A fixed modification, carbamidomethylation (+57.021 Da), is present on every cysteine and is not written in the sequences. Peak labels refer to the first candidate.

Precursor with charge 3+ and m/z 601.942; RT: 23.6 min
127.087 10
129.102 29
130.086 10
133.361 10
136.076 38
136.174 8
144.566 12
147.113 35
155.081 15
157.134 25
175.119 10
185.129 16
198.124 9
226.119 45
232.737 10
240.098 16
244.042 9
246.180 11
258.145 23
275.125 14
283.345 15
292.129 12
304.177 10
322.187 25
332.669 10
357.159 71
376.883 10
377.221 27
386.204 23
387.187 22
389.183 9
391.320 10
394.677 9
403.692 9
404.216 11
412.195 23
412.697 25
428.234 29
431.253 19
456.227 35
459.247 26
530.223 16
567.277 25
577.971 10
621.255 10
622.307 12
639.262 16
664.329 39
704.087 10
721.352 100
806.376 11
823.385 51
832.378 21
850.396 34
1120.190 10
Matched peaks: 127.087 (int(GP-CO)); 129.102 (y1-H2O); 130.086 (y1-NH3); 136.076 (imm(Y)); 147.113 (y1); 155.081 (int(GP)); 157.134 (a2); 185.129 (b2); 258.145 (y2-H2O); 275.125 (int(HH)); 292.129 (int(YQ)); 304.177 (b3-H2O); 322.187 (b3); 332.669 (y5^2); 386.204 (y3-H2O); 387.187 (y3-NH3); 389.183 (int(PYQ)); 404.216 (y3); 412.195 (b7^2); 431.253 (a4); 459.247 (b4); 567.277 (y4); 622.307 (b5); 664.329 (y5); 721.352 (y6); 823.385 (b7); 832.378 (y7-H2O); 850.396 (y7)
Top hit: ALHHYSNMEGPYQEK (0.99)
Modifications: none
Elemental formula: C79H114N22O25S
Calculated mass: 1802.8046 Da
Share of listed intensity explained: 60%
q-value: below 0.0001
Observed mass: 1802.804 Da

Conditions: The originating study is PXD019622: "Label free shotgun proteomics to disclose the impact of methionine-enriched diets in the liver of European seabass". organism=Dicentrarchus labrax. Peptides were produced with trypsin as the protease. Spectra were acquired on Q Exactive.